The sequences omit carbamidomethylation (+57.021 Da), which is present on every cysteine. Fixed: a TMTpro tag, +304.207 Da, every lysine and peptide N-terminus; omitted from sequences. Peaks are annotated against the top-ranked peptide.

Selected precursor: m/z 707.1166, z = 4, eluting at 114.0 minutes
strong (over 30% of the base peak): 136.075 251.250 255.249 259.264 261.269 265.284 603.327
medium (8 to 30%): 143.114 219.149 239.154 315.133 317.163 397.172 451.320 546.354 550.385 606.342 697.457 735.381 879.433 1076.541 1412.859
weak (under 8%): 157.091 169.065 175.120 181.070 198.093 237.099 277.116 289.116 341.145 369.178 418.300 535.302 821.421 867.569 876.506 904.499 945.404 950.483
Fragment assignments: {"Imm-Y": 136.08, "y1": 451.32, "b2": 535.30, "y2": 550.39, "b3": 606.34, "y3": 697.46, "b4": 735.38, "y5": 867.57, "b6": 879.43, "b7": 950.48}
Best match: TEAESGASGYSVTGGGDQGLFVK
Estimated probability: 0.90
Other candidates: none
Modified residues: only the fixed ones | Chemical formula: C110[13C]14H195N27[15N]4O43 | Calculated mass: 2824.4376 Da | Precursor error: -0.1 ppm | Matched intensity: 20% | Bond coverage: 9 of 22 | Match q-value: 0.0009 | Neutral mass: 2824.437 Da

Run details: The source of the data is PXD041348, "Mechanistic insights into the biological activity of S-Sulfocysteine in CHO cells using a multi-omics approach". Taxonomy: Cricetulus griseus. Digested with trypsin. Mass spectrometer: timsTOF Pro.